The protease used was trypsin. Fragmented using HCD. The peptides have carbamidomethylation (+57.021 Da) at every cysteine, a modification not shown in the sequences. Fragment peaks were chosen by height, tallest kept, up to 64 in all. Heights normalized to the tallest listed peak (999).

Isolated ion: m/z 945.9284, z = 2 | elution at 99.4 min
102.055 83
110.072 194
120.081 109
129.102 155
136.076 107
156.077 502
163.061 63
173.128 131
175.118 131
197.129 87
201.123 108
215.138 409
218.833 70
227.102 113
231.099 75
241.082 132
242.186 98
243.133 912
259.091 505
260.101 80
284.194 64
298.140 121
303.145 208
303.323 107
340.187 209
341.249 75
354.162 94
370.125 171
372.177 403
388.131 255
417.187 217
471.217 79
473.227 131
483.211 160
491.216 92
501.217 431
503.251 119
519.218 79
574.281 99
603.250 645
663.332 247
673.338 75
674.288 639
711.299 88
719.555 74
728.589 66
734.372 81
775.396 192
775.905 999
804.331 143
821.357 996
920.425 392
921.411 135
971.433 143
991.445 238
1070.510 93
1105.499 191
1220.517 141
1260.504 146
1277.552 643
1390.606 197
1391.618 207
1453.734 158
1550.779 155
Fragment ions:
* 102.055 = E immonium
* 110.072 = H immonium
* 120.081 = F immonium
* 156.077 = y1
* 215.138 = a2
* 231.099 = internal EE-CO
* 241.082 = internal EE-H2O
* 243.133 = b2
* 259.091 = internal EE
* 303.145 = y2
* 354.162 = b3-H2O
* 370.125 = internal EEE-H2O
* 372.177 = b3
* 388.131 = internal EEE
* 417.187 = y3
* 473.227 = a4
* 483.211 = b4-H2O
* 501.217 = b4
* 603.250 = y5
* 674.288 = y6
* 804.331 = y7-NH3
* 821.357 = y7
* 920.425 = y8
* 971.433 = b9
* 1070.510 = b10
* 1105.499 = y10
* 1220.517 = y11
* 1277.552 = y12
Sequences that fit:
- IEEELGDNAVFAGENFH, probability 0.99
Modified residues: none
Chemical formula: C83H119N21O30
Share of listed intensity explained: 63%
Protein match: Enolase 1 (ENO1, P00924)
Location: 416-432
Taxon: Saccharomyces cerevisiae
Cleavage: one end was not made by the enzyme